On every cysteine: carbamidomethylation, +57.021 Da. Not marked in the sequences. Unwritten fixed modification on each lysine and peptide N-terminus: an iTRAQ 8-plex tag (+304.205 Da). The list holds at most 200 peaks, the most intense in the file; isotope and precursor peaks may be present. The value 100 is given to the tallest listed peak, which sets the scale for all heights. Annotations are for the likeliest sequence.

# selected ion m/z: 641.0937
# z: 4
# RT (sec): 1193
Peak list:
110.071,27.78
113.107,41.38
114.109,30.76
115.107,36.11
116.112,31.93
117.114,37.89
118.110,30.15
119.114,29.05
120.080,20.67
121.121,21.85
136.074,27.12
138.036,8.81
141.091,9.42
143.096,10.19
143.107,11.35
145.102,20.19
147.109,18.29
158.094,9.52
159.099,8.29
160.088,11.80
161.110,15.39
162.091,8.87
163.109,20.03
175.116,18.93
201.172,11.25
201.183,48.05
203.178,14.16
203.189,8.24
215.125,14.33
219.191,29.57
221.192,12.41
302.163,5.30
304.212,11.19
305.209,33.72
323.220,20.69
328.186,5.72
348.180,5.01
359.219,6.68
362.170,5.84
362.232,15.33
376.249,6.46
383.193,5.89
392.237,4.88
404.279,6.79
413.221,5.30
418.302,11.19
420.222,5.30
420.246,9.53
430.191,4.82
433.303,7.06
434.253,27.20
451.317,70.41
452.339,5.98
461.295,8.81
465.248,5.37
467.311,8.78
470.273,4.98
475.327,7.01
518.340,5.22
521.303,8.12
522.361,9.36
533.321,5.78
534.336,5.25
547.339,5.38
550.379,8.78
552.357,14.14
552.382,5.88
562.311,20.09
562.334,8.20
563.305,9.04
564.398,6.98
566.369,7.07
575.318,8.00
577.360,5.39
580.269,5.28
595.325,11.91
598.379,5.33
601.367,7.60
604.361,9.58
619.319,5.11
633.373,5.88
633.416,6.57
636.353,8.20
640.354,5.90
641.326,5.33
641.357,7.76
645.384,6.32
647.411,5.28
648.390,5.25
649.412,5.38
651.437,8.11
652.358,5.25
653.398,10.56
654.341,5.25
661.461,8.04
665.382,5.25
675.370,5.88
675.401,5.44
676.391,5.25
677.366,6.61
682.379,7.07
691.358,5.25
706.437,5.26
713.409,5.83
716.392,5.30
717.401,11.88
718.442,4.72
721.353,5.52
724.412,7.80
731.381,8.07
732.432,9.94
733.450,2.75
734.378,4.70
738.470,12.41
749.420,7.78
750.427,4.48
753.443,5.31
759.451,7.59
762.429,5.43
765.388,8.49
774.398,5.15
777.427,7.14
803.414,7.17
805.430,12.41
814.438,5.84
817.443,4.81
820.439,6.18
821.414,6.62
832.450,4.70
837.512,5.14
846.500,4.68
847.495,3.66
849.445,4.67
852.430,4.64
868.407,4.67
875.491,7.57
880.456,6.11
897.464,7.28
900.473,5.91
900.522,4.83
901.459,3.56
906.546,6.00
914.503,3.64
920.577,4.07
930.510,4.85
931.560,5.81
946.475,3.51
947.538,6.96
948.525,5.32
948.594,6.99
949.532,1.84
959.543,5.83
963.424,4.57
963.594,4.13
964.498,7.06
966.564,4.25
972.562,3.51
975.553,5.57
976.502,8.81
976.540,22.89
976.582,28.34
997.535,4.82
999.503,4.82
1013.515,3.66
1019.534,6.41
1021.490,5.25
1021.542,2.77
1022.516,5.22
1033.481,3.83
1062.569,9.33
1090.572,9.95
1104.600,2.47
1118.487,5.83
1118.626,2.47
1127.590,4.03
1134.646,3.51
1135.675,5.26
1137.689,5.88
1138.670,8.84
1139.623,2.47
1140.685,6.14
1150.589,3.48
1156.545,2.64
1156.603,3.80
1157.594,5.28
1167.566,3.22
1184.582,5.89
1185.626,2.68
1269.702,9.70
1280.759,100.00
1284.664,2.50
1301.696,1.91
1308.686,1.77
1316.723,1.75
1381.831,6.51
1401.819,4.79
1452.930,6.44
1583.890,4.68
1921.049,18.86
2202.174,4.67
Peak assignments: reporter at 113.11 | reporter at 114.11 | reporter at 115.11 | reporter at 116.11 | reporter at 117.11 | reporter at 118.11 | reporter at 119.11 | reporter at 121.12 | immonium Y at 136.07 | b1+ at 434.25 | y1+ at 451.32 | y2+ at 552.36 | b2+ at 562.31 | y3-H2O+ at 633.42 | a3+ at 647.41 | y3+ at 651.44 | b3+ at 675.40 | y4+ at 738.47 | b4+ at 762.43 | b5-NH3+ at 832.45 | b5+ at 849.45 | y14++ at 900.47 | y6-NH3+ at 931.56 | b6-H2O+ at 946.48 | y6+ at 948.59 | b6+ at 964.50 | b7+ at 1021.49 | b8-NH3+ at 1167.57 | b8+ at 1184.58
What it could be:
1. EQLSSDGYVQSDPISVTK [99%]
Modified residues: only the fixed ones; Mass error: -1.0 ppm; Bond coverage: 13 of 17; Protein: Uncharacterized protein (Ahy_A07g031573, A0A445C4D0); Taxon: Arachis hypogaea; Precursor neutral mass: 2560.346 Da; Residues whose order the peaks leave open: V9-D12, P13-I14

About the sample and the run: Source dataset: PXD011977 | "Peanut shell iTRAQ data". Species: Arachis hypogaea. Sample conditions: run type: fraction series; material: shell; extract: high-pH reversed-phase peptide fraction; itraq channels: mixed treatment conditions. The sample was digested using trypsin. Spectrometer: TripleTOF 5600.